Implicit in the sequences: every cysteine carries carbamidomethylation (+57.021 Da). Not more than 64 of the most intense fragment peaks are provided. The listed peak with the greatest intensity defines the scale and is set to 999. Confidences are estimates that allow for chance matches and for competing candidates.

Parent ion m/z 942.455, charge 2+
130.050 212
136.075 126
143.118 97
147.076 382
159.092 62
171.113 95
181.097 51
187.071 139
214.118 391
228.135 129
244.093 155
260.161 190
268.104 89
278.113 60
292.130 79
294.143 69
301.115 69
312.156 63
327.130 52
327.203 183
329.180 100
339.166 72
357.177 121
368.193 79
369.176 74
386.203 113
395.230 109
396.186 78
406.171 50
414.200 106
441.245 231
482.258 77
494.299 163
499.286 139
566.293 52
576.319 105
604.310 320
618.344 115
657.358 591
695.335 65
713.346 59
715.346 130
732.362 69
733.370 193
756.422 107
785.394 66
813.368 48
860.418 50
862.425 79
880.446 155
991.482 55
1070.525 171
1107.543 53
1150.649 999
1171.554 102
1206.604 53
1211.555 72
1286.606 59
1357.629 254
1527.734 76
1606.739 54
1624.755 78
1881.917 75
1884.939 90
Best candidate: LGGEGLGEYQFDKETLQ (99%)
Modified residues: none | Elemental formula: C83H126N20O30 | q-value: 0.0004 | Source protein: Ferritin (NEMVEDRAFT_v1g123261, A7SM22) | Position in protein: 146-162 | Residues the ladder does not order: L1-G2, G7-E8, Y9-Q10, K13-T15
Explained peaks:
147.08: y1
260.16: y2
618.34: y5
733.37: y6
880.45: y7
1171.55: y9
1357.63: y11
1527.73: y13
171.11: b2
228.14: b3
357.18: b4
414.20: b5
713.35: b8
1624.76: b15
130.05: y1-NH3
862.43: y7-H2O
991.48: y8-NH3
339.17: b4-H2O
396.19: b5-H2O
566.29: b7-H2O
695.34: b8-H2O
1606.74: b15-H2O
860.42: b16-H2O^2
143.12: a2
329.18: a4
386.20: a5
244.09: int GGE
301.12: int GGEG
136.08: Imm-Y

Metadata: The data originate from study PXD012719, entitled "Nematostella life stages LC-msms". Source species: Nematostella vectensis. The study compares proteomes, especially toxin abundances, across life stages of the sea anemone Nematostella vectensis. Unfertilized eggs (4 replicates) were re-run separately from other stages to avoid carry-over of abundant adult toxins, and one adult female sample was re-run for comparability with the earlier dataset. The sample was digested using trypsin. The peptides were measured on Q Exactive. These are deconvoluted peaks, so an ion of higher charge, the precursor included, can appear at its 1+ m/z.